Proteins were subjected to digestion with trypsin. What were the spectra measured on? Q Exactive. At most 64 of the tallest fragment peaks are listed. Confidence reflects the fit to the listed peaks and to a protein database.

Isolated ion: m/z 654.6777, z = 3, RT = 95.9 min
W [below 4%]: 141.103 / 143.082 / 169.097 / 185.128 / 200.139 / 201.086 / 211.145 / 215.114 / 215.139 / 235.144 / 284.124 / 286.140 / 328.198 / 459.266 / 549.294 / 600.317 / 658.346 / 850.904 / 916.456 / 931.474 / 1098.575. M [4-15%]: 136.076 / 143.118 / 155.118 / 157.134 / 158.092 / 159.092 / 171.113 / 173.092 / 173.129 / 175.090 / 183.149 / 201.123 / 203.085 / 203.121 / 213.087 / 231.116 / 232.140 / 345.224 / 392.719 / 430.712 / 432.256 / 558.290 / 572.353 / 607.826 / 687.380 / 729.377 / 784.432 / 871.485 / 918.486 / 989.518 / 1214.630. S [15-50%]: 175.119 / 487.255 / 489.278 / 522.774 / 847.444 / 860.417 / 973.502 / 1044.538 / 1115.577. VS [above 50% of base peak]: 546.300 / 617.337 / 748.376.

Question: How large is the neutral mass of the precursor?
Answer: 1961.011 Da, where the mass equals 3 times (m/z − 1.00728).

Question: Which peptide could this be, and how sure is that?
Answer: KLDAETAMLAAVMAGGSLGR (0.99)

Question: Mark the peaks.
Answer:
m/z 143.082: AA internal
m/z 143.118: AV-CO internal
m/z 157.134: LA-CO internal
m/z 158.092: y1-NH3
m/z 171.113: AV internal
m/z 173.092: TA internal
m/z 173.129: SL-CO internal
m/z 175.090: AM-CO internal
m/z 175.119: y1
m/z 185.128: LA internal
m/z 201.086: AE internal
m/z 201.123: SL internal
m/z 203.085: AM internal
m/z 203.121: VM-CO internal
m/z 215.114: y2-NH3
m/z 231.116: VM internal
m/z 232.140: y2
m/z 328.198: y3-NH3
m/z 345.224: y3
m/z 430.712: b8^2+
m/z 432.256: y4
m/z 487.255: b9^2+
m/z 489.278: y5
m/z 522.774: b10^2+
m/z 546.300: y6
m/z 558.290: b11^2+
m/z 607.826: b12^2+
m/z 617.337: y7
m/z 658.346: b6
m/z 729.377: b7
m/z 748.376: y8
m/z 847.444: y9
m/z 860.417: b8
m/z 918.486: y10
m/z 973.502: b9
m/z 989.518: y11
m/z 1044.538: b10
m/z 1115.577: b11

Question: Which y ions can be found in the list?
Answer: y1, y2, y3, y4, y5, y6, y7, y8, y9, y10 and y11.

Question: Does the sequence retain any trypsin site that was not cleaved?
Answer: 1 missed: after K1.